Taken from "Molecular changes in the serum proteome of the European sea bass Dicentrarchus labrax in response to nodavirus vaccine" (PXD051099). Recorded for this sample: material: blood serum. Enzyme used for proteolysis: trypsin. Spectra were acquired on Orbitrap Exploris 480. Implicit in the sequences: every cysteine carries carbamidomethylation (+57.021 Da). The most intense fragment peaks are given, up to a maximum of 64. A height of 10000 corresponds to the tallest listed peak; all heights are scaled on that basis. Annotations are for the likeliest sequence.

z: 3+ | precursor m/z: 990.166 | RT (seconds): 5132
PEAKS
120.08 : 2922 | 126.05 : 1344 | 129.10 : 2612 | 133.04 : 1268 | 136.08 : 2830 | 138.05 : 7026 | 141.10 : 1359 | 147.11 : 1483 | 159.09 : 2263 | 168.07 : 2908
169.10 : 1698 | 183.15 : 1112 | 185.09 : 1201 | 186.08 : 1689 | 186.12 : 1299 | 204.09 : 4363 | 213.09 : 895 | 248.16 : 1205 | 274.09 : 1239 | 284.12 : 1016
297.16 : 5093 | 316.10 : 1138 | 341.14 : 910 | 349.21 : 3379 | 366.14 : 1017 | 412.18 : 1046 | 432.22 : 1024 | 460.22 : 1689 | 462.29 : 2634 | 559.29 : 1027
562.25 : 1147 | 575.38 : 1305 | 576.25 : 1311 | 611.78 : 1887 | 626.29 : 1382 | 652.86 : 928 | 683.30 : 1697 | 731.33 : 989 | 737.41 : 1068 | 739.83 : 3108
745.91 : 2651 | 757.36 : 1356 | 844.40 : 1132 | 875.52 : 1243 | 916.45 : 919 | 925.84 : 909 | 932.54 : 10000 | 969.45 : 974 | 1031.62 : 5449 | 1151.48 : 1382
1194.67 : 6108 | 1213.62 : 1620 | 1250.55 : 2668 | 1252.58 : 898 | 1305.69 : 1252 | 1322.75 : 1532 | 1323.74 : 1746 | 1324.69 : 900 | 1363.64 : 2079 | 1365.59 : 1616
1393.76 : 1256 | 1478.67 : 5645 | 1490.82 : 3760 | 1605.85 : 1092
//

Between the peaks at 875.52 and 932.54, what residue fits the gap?
That is a gap of 57.02, so it matches glycine (G) (residue mass 57.02).

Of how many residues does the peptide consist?
The peptide is 26 residues long.

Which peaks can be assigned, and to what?
932.54 is y9 | 1194.67 is y11 | 1478.67 is b12 | 1031.62 is y10 | 297.16 is internal PAQ | 1490.82 is y14 | 349.21 is y3 | 739.83 is b12^2 | 120.08 is immonium F | 136.08 is immonium Y | 1250.55 is b10 | 745.91 is y14^2 | 462.29 is y4 | 129.10 is y1-H2O | 1363.64 is b11 | 169.10 is internal PA | 460.22 is internal PAQY | 1322.75 is y12 | 147.11 is y1 | 1151.48 is b9 | 141.10 is internal PA-CO | 757.36 is b6 | 576.25 is b9^2 | 575.38 is y5 | 133.04 is immonium C(cam) | 1393.76 is y13 | 1305.69 is y12-NH3 | 875.52 is y8 | 248.16 is y2 | 185.09 is internal DP-CO | 844.40 is b7 | 183.15 is a2 | 1605.85 is y15 | 737.41 is y14-NH3^2 | 412.18 is internal DPAQ | 559.29 is internal PAQYV | 284.12 is internal DPA | 731.33 is b12-NH3^2 | 969.45 is b16^2 | 652.86 is y12-H2O^2 | 213.09 is internal DP

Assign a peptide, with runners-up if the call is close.
LPECKESFCVLDPAQYVGSNVIITTK (almost certain, 99%)

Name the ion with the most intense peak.
Peak at m/z 932.54, assigned y9: the last 9 residues (GSNVIITTK), charge 1+.

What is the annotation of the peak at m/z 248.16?
What appears at m/z 248.16 is y2, namely the last 2 residues (TK), charge 1+.